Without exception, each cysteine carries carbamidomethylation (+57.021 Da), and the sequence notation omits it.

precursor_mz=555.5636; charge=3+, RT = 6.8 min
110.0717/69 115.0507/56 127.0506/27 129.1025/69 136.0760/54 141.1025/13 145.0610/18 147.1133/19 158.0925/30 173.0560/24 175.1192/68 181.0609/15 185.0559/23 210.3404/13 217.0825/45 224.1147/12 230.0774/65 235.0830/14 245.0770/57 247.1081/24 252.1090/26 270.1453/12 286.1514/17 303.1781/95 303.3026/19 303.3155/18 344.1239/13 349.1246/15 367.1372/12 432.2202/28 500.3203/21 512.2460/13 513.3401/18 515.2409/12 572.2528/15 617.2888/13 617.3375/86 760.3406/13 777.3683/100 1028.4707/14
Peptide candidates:
1. GGDEYDNHCGKEQR (0.99)
Modifications: only the fixed ones
Chemical formula: C65H97N23O27S
Calculated mass: 1663.6645 Da
Explained intensity: 71%
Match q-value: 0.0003
Protein's organism: Mus musculus
Precursor neutral mass: 1663.669 Da
Stretches of unproven order: E4-Y5, N7-H8, G10-K11
Peaks accounted for:
175.12	y1
303.18	y2
432.22	y3
617.34	y5
777.37	y6
1028.47	y8
572.25	y9^2
115.05	b2
230.08	b3
158.09	y1-17
286.15	y2-17
760.34	y6-17
145.06	GD-28 internal
173.06	GD internal
217.08	DE-28 internal
224.11	NH-28 internal
245.08	DE internal
252.11	NH internal
367.14	DNH internal
110.07	imm H
136.08	imm Y

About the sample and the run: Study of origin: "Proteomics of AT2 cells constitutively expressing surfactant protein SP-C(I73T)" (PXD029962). Taxonomy: Mus musculus. Conditions of this sample: strain: C57BL/6J; material: isolated lung alveolar type 2 cells; genotype: Sftpc I73T knock-in (I73T/CreERT). Protein digestion was performed with trypsin. Spectra were acquired by HCD fragmentation; the instrument was Q Exactive HF.